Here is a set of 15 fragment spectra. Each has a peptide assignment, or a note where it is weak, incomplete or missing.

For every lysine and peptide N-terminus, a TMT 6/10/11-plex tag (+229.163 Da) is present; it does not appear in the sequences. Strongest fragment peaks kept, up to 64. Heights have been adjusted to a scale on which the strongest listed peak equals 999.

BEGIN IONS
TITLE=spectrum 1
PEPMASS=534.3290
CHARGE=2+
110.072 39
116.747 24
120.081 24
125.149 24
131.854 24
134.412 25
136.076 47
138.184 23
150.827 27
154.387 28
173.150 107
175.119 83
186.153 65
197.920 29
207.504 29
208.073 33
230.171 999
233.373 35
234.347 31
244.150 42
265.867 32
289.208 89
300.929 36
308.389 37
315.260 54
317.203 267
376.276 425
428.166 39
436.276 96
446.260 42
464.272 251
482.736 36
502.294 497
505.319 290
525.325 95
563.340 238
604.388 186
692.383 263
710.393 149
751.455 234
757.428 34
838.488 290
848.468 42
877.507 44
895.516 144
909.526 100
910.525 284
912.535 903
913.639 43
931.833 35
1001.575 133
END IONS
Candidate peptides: no reliable match

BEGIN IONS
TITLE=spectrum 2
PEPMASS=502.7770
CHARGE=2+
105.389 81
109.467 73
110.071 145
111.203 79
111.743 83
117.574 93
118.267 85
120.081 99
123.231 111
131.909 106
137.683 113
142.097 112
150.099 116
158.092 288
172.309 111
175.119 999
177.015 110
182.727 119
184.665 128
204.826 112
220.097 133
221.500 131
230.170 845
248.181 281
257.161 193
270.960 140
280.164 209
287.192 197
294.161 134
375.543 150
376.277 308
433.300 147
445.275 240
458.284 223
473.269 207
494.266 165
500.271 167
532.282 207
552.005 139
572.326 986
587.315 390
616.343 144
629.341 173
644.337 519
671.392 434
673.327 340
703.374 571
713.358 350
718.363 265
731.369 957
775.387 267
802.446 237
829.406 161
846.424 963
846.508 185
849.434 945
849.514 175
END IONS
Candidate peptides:
* GWNGSVR (90%)
Matched peaks: 175.119 y1 +R, 532.282 y5, 718.363 y6 +W, 287.192 b1 +G, 473.269 b2 +W, 587.315 b3 +N, 644.337 b4 +G, 731.369 b5 +S, 158.092 y1-NH3, 257.161 y2-NH3, 713.358 b5-H2O, 445.275 a2, 616.343 a4, 703.374 a5, 494.266 precursor-NH3^2, 230.170 tag ion

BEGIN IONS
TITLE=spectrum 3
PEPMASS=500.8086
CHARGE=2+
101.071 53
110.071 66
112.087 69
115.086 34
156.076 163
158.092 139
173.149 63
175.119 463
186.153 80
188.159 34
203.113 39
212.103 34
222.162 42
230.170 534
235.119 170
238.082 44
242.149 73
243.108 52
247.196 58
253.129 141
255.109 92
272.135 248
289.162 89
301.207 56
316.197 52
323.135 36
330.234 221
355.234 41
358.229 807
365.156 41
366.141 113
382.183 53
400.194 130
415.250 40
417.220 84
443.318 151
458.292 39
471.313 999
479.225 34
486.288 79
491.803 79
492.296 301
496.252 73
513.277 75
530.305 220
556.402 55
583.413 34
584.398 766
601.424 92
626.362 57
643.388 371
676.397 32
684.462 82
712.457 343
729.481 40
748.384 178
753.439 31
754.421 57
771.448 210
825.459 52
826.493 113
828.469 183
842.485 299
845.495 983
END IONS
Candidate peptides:
* AGLAGLGGR (40%)
* anything else (60%)
Matched peaks: 175.119 y1 +R, 289.162 y3 +GG, 530.305 y6 +AGL, 643.388 y7 +L, 301.207 b1 +A, 358.229 b2 +G, 471.313 b3 +L, 712.457 b6 +AGL, 826.493 b8 +GG, 158.092 y1-NH3, 272.135 y3-NH3, 513.277 y6-NH3, 626.362 y7-NH3, 330.234 a2, 443.318 a3, 684.462 a6, 491.803 precursor-H2O^2, 492.296 precursor-NH3^2, 242.149 GLA internal, 355.234 LAGL internal, 112.087 imm. R-NH3, 230.170 tag ion

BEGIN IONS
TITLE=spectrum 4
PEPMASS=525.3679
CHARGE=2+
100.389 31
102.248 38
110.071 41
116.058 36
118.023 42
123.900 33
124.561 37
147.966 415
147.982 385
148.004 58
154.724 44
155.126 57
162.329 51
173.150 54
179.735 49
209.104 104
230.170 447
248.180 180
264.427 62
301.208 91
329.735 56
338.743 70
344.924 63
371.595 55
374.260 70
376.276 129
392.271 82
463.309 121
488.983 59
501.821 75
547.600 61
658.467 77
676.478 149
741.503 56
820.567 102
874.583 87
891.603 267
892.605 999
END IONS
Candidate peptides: no confident match

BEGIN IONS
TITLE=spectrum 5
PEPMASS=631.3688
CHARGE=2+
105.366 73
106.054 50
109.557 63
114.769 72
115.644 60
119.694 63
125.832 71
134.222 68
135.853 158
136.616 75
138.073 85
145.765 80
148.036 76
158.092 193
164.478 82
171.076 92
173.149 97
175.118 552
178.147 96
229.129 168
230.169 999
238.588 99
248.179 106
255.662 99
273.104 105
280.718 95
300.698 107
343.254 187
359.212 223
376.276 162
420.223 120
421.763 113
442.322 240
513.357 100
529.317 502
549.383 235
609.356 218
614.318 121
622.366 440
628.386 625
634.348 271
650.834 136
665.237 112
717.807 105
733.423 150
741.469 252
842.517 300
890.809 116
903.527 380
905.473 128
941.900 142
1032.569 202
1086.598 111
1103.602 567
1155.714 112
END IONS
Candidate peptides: no peptide assigned

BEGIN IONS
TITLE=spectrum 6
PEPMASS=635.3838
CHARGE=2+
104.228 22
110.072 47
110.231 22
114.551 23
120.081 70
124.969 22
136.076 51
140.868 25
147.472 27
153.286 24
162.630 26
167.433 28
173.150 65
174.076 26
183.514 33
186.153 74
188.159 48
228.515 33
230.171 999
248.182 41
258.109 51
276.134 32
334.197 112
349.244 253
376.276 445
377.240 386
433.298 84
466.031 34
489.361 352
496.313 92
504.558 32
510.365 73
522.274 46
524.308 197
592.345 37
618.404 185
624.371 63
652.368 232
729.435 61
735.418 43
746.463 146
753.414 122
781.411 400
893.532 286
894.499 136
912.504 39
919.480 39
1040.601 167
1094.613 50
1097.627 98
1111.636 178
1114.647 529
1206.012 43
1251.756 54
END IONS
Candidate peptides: no reliable match

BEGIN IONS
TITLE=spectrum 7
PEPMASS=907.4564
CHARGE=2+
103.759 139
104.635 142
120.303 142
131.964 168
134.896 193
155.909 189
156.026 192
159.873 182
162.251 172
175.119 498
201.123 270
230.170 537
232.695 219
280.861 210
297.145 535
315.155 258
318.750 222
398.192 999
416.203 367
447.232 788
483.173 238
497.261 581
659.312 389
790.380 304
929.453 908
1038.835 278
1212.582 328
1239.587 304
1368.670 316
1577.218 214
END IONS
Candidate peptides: no confident match

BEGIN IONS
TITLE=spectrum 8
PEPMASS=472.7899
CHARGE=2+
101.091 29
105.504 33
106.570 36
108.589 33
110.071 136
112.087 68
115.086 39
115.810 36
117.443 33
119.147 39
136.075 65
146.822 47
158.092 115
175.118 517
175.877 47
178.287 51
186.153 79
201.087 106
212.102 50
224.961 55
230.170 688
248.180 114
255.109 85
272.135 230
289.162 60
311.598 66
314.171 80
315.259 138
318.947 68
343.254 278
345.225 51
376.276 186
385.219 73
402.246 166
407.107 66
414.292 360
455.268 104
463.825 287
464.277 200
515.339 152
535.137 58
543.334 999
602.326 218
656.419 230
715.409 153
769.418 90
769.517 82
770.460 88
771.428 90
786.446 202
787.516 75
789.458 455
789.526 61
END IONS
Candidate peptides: no reliable match

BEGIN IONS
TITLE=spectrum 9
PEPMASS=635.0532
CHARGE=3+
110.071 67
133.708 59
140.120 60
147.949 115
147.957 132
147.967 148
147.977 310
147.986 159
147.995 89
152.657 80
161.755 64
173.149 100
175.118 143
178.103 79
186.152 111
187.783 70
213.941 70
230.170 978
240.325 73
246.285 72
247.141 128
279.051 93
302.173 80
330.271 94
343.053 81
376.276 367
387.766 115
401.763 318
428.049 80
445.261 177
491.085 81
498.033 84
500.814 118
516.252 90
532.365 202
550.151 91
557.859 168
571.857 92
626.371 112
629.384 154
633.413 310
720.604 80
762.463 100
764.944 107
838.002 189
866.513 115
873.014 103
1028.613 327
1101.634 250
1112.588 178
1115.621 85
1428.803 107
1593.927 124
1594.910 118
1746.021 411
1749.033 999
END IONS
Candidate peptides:
* NTKPELETGVK (98%)
Matched peaks: 376.276 y1 +K, 532.365 y3 +GV, 633.413 y4 +T, 762.463 y5 +E, 1101.634 y8 +PEL, 445.261 b2 +NT, 401.763 b3^2 +K, 1028.613 b5 +PE, 1428.803 b9, 230.170 tag ion

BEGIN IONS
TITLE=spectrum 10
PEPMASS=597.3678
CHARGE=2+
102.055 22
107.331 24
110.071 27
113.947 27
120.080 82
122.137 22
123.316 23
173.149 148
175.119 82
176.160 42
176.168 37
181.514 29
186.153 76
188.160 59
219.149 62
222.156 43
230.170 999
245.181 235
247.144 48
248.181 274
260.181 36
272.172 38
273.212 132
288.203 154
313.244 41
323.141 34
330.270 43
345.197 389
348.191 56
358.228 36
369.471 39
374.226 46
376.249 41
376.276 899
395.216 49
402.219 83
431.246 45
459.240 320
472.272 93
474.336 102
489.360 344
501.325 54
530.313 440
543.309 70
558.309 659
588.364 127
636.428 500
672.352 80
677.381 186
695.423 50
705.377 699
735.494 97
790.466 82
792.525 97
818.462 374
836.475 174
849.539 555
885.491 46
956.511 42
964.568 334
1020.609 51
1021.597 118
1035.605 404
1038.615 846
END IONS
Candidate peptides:
* DGGVFLK (90%)
Matched peaks: 376.276 y1 +K, 489.360 y2 +L, 636.428 y3 +F, 735.494 y4 +V, 792.525 y5 +G, 849.539 y6 +G, 345.197 b1 +D, 402.219 b2 +G, 459.240 b3 +G, 558.309 b4 +V, 705.377 b5 +F, 818.462 b6 +L, 374.226 a2, 431.246 a3, 530.313 a4, 677.381 a5, 790.466 a6, 588.364 precursor-H2O^2, 219.149 VF-CO internal, 247.144 VF internal, 120.080 imm. F, 230.170 tag ion

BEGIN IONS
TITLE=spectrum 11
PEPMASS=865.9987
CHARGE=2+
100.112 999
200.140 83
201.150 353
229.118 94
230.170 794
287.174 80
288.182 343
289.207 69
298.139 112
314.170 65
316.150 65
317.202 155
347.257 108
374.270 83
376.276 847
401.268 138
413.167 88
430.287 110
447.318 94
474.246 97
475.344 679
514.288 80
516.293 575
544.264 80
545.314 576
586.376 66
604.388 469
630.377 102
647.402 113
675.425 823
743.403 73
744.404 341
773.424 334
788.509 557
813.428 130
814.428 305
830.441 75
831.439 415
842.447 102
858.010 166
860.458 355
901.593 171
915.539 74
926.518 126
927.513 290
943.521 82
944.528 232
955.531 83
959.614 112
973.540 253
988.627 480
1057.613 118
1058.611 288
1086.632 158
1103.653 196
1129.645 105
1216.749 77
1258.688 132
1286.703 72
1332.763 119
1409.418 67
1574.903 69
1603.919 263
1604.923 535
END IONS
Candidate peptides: none found

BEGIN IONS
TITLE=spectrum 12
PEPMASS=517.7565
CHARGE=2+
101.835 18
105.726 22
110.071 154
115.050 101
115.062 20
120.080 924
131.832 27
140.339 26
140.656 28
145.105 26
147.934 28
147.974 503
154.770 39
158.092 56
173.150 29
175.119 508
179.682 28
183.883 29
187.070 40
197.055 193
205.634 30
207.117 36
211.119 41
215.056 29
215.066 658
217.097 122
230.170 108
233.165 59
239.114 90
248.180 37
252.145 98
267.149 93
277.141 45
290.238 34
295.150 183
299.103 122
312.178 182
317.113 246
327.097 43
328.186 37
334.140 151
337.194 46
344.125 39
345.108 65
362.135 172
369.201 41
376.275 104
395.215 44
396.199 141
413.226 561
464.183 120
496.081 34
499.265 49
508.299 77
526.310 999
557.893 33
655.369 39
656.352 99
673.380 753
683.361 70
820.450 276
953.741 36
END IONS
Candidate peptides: no confident match

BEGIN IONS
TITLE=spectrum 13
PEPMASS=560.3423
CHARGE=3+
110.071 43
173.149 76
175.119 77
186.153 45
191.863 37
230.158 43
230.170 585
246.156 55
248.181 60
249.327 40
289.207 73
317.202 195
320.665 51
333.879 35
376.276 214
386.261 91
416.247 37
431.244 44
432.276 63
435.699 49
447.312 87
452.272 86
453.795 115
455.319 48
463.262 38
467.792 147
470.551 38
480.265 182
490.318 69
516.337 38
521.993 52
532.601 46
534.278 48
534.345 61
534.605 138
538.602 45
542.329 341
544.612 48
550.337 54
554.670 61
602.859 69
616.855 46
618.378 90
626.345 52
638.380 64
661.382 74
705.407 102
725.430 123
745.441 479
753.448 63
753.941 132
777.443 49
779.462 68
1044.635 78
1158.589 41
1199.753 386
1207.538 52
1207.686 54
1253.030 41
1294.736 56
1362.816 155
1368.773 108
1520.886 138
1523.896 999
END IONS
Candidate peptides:
* SYPKPNSAK (85%)
* anything else (15%)
Matched peaks: 376.276 y1 +K, 447.312 y2 +A, 534.345 y3 +S, 745.441 y5 +PN, 1199.753 y7 +PK, 1362.816 y8 +Y, 317.202 b1 +S, 480.265 b2 +Y, 467.792 b4^2 +PK, 616.855 b7^2 +PNS, 516.337 y3-H2O, 289.207 a1, 452.272 a2, 554.670 precursor-NH3^3, 618.378 YPK internal, 753.448 PKPNS internal, 230.170 tag ion

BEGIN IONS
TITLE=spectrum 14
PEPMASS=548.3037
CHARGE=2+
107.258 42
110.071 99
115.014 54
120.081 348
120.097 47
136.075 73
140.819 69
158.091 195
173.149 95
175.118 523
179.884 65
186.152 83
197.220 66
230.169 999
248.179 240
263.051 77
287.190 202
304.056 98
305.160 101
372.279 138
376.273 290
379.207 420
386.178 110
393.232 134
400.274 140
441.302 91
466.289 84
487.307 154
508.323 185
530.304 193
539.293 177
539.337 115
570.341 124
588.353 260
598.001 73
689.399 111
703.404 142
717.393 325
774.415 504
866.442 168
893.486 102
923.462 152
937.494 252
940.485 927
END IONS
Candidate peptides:
* GLSTEGFR (90%)
Matched peaks: 175.118 y1 +R, 379.207 y3 +GF, 287.190 b1 +G, 400.274 b2 +L, 487.307 b3 +S, 588.353 b4 +T, 717.393 b5 +E, 774.415 b6 +G, 158.091 y1-NH3, 305.160 y2-NH3, 570.341 b4-H2O, 372.279 a2, 689.399 a5, 539.293 precursor-H2O^2, 120.081 imm. F, 230.169 tag ion

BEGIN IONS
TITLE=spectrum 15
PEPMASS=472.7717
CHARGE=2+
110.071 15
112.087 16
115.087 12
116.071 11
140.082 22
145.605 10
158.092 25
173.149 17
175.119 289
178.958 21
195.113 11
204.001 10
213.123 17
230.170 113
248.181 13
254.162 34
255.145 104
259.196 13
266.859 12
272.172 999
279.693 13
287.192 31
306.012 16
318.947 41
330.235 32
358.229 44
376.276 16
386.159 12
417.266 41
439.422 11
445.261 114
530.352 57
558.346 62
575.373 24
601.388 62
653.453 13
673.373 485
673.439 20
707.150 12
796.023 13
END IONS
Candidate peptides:
* GASLDPR (85%)
* anything else (15%)
Matched peaks: 175.119 y1 +R, 272.172 y2 +P, 287.192 b1 +G, 358.229 b2 +A, 445.261 b3 +S, 558.346 b4 +L, 673.373 b5 +D, 158.092 y1-NH3, 254.162 y2-H2O, 255.145 y2-NH3, 259.196 a1, 330.235 a2, 417.266 a3, 530.352 a4, 112.087 imm. R-NH3, 230.170 tag ion

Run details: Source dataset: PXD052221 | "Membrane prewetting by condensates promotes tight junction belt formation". The material is from Canis lupus familiaris. Digestion enzyme: trypsin. The instrument was Orbitrap Fusion Lumos.